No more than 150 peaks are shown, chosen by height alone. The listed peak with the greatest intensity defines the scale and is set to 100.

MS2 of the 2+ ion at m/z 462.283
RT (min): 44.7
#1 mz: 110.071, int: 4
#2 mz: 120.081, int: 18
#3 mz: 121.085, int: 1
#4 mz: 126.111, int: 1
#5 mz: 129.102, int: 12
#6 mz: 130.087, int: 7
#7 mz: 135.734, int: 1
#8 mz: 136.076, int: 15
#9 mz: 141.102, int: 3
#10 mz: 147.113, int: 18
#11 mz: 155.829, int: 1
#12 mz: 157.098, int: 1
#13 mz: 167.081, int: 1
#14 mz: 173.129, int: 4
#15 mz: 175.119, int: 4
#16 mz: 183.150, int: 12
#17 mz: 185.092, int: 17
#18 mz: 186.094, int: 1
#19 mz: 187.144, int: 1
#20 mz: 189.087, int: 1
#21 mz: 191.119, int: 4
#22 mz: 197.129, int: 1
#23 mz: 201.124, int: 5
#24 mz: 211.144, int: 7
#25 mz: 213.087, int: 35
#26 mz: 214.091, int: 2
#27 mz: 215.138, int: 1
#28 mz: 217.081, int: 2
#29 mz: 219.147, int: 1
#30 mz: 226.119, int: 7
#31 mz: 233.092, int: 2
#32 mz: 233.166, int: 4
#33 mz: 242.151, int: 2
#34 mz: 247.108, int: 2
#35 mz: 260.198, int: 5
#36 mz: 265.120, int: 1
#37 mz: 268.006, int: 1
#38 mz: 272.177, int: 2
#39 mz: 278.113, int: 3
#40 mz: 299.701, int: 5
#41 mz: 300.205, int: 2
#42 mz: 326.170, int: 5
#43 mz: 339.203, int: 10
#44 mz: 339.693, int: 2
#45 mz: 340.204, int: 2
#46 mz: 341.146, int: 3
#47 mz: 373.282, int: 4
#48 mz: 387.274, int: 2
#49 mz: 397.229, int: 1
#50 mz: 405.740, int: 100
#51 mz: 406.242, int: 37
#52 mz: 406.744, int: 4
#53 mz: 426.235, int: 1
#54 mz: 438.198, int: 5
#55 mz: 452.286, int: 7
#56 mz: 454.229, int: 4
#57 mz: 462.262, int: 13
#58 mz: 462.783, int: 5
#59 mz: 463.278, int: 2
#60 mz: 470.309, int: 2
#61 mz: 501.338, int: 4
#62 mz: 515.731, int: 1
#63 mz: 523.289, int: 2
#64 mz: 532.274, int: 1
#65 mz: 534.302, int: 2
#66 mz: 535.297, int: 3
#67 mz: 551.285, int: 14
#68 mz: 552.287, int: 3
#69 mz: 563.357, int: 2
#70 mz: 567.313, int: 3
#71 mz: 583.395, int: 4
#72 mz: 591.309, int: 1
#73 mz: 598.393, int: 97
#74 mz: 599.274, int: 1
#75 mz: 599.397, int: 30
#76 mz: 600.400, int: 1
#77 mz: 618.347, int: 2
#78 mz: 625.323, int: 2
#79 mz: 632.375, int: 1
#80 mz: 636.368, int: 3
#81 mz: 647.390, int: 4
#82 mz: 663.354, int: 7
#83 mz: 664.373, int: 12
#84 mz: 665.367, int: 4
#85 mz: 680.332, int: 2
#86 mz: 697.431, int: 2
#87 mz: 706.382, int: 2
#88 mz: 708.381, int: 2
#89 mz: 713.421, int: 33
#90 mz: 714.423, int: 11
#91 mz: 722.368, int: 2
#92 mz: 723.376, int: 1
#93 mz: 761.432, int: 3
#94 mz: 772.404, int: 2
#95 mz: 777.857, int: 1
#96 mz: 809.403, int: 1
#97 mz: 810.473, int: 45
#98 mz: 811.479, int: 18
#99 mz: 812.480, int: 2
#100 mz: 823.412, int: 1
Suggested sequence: LPDPQILK
Match confidence: 99%
Formula: C43H74N10O12
Calculated mass: 922.5488 Da
Share of listed intensity explained: 78%
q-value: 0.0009
From protein: Progranulin (Grn, P28798)
Position in protein: 352-359
Protein's organism: Mus musculus
Measured neutral mass: 922.551 Da
Annotated peaks: 129.102 [y1-H2O]; 130.087 [y1-NH3]; 147.113 [y1]; 183.150 [a2]; 185.092 [internal PD-CO]; 186.094 [internal PD-CO isotope]; 211.144 [b2]; 213.087 [internal PD]; 214.091 [internal PD isotope]; 226.119 [internal PQ]; 242.151 [internal QI]; 260.198 [y2]; 299.701 [y5++]; 300.205 [y5++ isotope]; 326.170 [b3]; 339.203 [internal PQI]; 340.204 [internal PQI isotope]; 341.146 [internal DPQ]; 373.282 [y3]; 397.229 [y7-NH3++]; 405.740 [y7++]; 406.242 [y7++ isotope]; 406.744 [y7++ 2nd isotope]; 438.198 [internal PDPQ]; 452.286 [internal PQIL]; 454.229 [internal DPQI]; 501.338 [y4]; 523.289 [a5]; 551.285 [b5]; 552.287 [b5 isotope]; 598.393 [y5]; 599.397 [y5 isotope]; 600.400 [y5 2nd isotope]; 636.368 [a6]; 664.373 [b6]; 713.421 [y6]; 714.423 [y6 isotope]; 810.473 [y7]; 811.479 [y7 isotope]; 812.480 [y7 2nd isotope]

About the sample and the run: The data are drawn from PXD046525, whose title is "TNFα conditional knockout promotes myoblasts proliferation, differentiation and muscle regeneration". The sample analysed here came from Mus musculus. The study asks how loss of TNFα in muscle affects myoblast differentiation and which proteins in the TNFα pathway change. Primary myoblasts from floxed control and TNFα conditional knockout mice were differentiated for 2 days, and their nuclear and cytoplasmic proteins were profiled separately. Recorded for this sample: material: primary myoblasts; genotype: floxed control (Tnf flox); time: 2 days differentiation; extract: cytoplasmic protein fraction. The digestion used trypsin. The instrument was Orbitrap Exploris 480, and the fragmentation method was HCD.